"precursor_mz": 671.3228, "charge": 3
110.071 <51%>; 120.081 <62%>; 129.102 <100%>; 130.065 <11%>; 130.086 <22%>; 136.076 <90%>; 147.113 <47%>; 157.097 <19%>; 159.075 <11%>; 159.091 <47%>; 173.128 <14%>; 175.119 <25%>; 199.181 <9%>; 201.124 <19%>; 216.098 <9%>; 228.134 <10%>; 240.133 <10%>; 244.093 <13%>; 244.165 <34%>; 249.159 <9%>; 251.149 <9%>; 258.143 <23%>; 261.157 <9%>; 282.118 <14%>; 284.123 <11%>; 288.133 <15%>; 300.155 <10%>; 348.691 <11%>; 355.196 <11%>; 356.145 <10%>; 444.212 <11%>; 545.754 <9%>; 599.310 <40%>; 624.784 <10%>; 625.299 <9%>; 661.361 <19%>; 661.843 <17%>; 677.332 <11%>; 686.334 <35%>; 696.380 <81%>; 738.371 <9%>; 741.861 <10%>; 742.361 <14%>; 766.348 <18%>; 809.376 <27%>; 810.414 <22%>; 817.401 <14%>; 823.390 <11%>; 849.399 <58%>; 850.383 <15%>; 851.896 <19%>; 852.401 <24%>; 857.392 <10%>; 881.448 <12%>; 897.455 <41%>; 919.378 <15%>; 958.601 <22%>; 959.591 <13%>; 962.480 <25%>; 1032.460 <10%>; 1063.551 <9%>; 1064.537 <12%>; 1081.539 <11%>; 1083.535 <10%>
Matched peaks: 147.113 (y1+ +K) | 244.165 (y2+ +P) | 599.310 (y5+ +PEE) | 300.155 (y5++) | 686.334 (y6+ +S) | 849.399 (y7+ +Y) | 962.480 (y8+ +L) | 201.124 (b2+ +VT) | 444.212 (b4+ +NE) | 129.102 (y1-H2O+) | 130.086 (y1-NH3+) | 355.196 (y3-H2O+) | 919.378 (b8-H2O+) | 1032.460 (b9-H2O+) | 173.128 (a2+) | 356.145 (internal PEE) | 136.076 (imm(Y))
Interpretation: VTNEYNESLLYSPEEPK, probability 99%
Modified residues: none
Matched intensity: 39%
Bond coverage: 8 of 16

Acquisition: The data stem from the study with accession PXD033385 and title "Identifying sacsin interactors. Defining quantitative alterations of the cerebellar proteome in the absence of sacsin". The study's record names Homo sapiens and Mus musculus. The protease here was trypsin. MS2 fragmentation method: HCD.